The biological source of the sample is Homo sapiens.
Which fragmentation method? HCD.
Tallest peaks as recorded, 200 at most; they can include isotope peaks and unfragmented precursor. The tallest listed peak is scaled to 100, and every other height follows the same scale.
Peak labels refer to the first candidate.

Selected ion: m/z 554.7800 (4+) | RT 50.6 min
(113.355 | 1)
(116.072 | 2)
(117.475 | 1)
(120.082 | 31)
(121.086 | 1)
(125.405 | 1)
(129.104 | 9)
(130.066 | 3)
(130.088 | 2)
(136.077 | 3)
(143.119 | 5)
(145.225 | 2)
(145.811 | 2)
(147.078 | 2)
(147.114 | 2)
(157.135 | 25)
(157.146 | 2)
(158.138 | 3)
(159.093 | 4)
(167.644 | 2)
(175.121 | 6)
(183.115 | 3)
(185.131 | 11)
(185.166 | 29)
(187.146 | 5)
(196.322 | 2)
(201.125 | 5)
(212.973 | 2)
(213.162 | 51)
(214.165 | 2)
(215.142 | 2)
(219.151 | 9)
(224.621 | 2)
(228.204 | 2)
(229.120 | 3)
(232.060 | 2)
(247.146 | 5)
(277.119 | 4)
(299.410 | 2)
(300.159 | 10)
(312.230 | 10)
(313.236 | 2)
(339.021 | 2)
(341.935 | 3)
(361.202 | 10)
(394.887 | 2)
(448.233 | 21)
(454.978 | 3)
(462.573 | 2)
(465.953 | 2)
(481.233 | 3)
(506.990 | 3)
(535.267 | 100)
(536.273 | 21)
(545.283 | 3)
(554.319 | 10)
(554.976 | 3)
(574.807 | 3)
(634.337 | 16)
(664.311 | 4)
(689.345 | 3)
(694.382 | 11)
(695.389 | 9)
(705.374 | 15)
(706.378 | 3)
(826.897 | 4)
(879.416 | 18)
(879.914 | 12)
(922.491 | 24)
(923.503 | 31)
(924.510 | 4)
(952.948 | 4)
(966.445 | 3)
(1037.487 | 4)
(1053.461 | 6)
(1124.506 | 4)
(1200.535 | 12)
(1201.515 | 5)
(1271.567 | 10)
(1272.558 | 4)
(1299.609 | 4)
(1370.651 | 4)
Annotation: 175.121 [y1] | 361.202 [y2] | 448.233 [y3] | 224.621 [y3++] | 535.267 [y4] | 634.337 [y5] | 705.374 [y6] | 879.416 [y15++] | 952.948 [y16++] | 213.162 [b2] | 312.230 [b3] | 574.807 [b10++] | 826.897 [y14-H2O++] | 185.166 [a2] | 219.151 [internal VF-CO] | 247.146 [internal VF] | 277.119 [internal FE] | 300.159 [internal EAV] | 120.082 [imm(F)] | 159.093 [imm(W)] | 121.086 [imm(F) 13C] | 214.165 [b2 13C] | 313.236 [b3 13C] | 536.273 [y4 13C] | 706.378 [y6 13C] | 879.914 [y15++ 13C]
Interpretation: VLVFSTTDRESFEAVSSWR
Confidence: 90%
Modifications: none | Elemental formula: C99H150N26O32 | Calculated monoisotopic mass: 2215.0909 Da | Precursor error: -0.0 ppm | Bonds covered: 10 of 18 | Neutral mass: 2215.091 Da | Order not fixed by the main ion series: V1-L2, S5-E10, S11-E13